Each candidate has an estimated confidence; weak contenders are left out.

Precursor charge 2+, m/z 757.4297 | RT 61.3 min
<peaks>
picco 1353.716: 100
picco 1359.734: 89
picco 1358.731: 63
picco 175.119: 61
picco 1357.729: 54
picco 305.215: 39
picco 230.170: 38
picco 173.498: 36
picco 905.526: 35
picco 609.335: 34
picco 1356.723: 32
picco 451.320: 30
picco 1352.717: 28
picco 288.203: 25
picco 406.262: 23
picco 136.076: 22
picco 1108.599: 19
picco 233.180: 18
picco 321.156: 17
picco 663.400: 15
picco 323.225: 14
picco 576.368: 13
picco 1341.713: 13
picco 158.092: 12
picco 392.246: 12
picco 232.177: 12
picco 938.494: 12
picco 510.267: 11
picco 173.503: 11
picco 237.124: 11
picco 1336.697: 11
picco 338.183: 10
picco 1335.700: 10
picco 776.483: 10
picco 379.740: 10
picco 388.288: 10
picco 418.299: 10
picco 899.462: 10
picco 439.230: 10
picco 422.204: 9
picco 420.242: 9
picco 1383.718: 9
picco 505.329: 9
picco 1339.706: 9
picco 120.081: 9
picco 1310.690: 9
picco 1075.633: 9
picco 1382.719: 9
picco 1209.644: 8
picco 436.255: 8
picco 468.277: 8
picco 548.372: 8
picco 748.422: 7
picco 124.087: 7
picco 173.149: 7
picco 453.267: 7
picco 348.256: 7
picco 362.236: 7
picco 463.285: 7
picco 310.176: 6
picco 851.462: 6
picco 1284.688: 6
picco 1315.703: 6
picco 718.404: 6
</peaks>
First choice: (+304.21)-TGLSLEVATYR
How sure: very high, 99%
Alternative assignments: nothing close
PTMs: a TMTpro tag on the N-terminus; Monoisotopic mass: 1512.8472 Da; Error: -1.6 ppm; Bond coverage: 10 of 10; Observed mass: 1512.845 Da; Order not shown by the fragments: none
Ions assigned:
<peaks>
picco 1353.716: 100 = ?
picco 1359.734: 89 = ?
picco 1358.731: 63 = ?
picco 175.119: 61 = y1
picco 1357.729: 54 = ?
picco 305.215: 39 = tag ion
picco 230.170: 38 = ?
picco 173.498: 36 = ?
picco 905.526: 35 = b6
picco 609.335: 34 = y5
picco 1356.723: 32 = ?
picco 451.320: 30 = ?
picco 1352.717: 28 = ?
picco 288.203: 25 = ?
picco 406.262: 23 = b1
picco 136.076: 22 = immonium Y
picco 1108.599: 19 = y10
picco 233.180: 18 = ?
picco 321.156: 17 = y2-NH3
picco 663.400: 15 = b4
picco 323.225: 14 = ?
picco 576.368: 13 = b3
picco 1341.713: 13 = ?
picco 158.092: 12 = y1-NH3
picco 392.246: 12 = ?
picco 232.177: 12 = ?
picco 938.494: 12 = y8
picco 510.267: 11 = y4
picco 173.503: 11 = ?
picco 237.124: 11 = ?
picco 1336.697: 11 = ?
picco 338.183: 10 = y2
picco 1335.700: 10 = ?
picco 776.483: 10 = b5
picco 379.740: 10 = ?
picco 388.288: 10 = ?
picco 418.299: 10 = ?
picco 899.462: 10 = ?
picco 439.230: 10 = y3
picco 422.204: 9 = y3-NH3
picco 420.242: 9 = ?
picco 1383.718: 9 = ?
picco 505.329: 9 = ?
picco 1339.706: 9 = ?
picco 120.081: 9 = ?
picco 1310.690: 9 = ?
picco 1075.633: 9 = b8
picco 1382.719: 9 = ?
picco 1209.644: 8 = ?
picco 436.255: 8 = ?
picco 468.277: 8 = ?
picco 548.372: 8 = a3
picco 748.422: 7 = parent-H2O++
picco 124.087: 7 = ?
picco 173.149: 7 = ?
picco 453.267: 7 = ?
picco 348.256: 7 = ?
picco 362.236: 7 = ?
picco 463.285: 7 = b2
picco 310.176: 6 = ?
picco 851.462: 6 = y7
picco 1284.688: 6 = ?
picco 1315.703: 6 = ?
picco 718.404: 6 = ?
</peaks>

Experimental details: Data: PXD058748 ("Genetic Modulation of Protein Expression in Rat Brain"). The material is from Rattus norvegicus. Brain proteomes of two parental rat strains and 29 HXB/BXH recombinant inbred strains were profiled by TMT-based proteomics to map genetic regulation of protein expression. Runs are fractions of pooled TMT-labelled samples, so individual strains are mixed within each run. Recorded for this sample: material: whole brain. Digested with trypsin. The mass spectrometer used was Orbitrap Fusion, with HCD as the fragmentation method.